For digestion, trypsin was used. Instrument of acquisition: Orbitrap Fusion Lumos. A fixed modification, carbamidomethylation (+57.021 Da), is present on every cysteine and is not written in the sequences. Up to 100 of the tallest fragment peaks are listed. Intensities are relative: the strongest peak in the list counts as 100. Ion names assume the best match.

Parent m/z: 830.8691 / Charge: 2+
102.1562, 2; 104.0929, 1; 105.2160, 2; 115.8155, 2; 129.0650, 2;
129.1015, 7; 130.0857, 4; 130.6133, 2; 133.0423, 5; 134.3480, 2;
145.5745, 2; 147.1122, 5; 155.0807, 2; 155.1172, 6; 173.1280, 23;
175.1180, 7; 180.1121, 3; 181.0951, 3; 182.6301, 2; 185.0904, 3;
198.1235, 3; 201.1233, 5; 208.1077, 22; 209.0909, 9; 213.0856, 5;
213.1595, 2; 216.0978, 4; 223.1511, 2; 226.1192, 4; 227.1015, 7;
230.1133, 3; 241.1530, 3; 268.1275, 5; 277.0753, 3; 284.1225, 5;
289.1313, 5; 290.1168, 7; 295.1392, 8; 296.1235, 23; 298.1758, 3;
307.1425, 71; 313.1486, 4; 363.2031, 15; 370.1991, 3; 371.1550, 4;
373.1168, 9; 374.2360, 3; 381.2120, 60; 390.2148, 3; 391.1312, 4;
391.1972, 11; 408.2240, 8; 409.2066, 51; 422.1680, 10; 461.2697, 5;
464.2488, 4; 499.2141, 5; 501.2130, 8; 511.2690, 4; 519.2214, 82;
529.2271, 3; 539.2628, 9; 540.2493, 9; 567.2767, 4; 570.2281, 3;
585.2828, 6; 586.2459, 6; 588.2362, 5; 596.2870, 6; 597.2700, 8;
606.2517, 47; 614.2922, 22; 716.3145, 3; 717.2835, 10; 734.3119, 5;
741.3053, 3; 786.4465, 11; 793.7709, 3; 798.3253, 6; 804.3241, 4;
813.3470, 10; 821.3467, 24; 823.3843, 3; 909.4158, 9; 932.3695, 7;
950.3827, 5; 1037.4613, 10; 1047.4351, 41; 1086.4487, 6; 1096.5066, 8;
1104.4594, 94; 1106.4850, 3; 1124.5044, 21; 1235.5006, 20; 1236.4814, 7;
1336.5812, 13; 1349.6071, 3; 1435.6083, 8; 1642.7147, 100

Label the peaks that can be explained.
y1+ +K 147.1122, y2+ +C 307.1425, y3+ +D 422.1680, y4+ +P 519.2214, y5+ +S 606.2517, y6+ +Q 734.3119, y7+ +S 821.3467, y8+ +E 950.3827, y9+ +P 1047.4351, y10+ +G 1104.4594, y11+ +M 1235.5006, y13+ +SL 1435.6083, b2+ +QP 226.1192, b3+ +S 313.1486, b6+ +LMG 614.2922, y1-H2O+ 129.1015, y1-NH3+ 130.0857, y2-H2O+ 289.1313, y2-NH3+ 290.1168, y4-H2O+ 501.2130, y5-H2O+ 588.2362, y6-NH3+ 717.2835, y7-NH3+ 804.3241, y8-H2O+ 932.3695, y10-H2O+ 1086.4487, b2-H2O+ 208.1077, b2-NH3+ 209.0909, b3-H2O+ 295.1392, b3-NH3+ 296.1235, b4-H2O+ 408.2240, b4-NH3+ 409.2066, b5-H2O+ 539.2628, b5-NH3+ 540.2493, b6-H2O+ 596.2870, b6-NH3+ 597.2700, b9-H2O+ 909.4158, b10-H2O+ 1037.4613, b11-H2O+ 1124.5044, b13-H2O+ 1336.5812, a2+ 198.1235, GP internal 155.0807, SL-CO internal 173.1280, PS internal 185.0904, SL internal 201.1233, PD internal 213.0856, SQ internal 216.0978, PE internal 227.1015, GPE internal 284.1225, PSL internal 298.1758, GPES internal 371.1550, PDC internal 373.1168, Imm-C(cam) 133.0423

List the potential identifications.
QPSLMGPESQSPDCK [firm, 99%]

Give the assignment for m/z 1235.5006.
m/z 1235.5006: y11+, the last 11 residues (MGPESQSPDCK), charge 1+.

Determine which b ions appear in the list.
b2, b3 and b6.

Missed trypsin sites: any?
No site was missed.

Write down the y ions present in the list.
y1, y2, y3, y4, y5, y6, y7, y8, y9, y10, y11 and y13.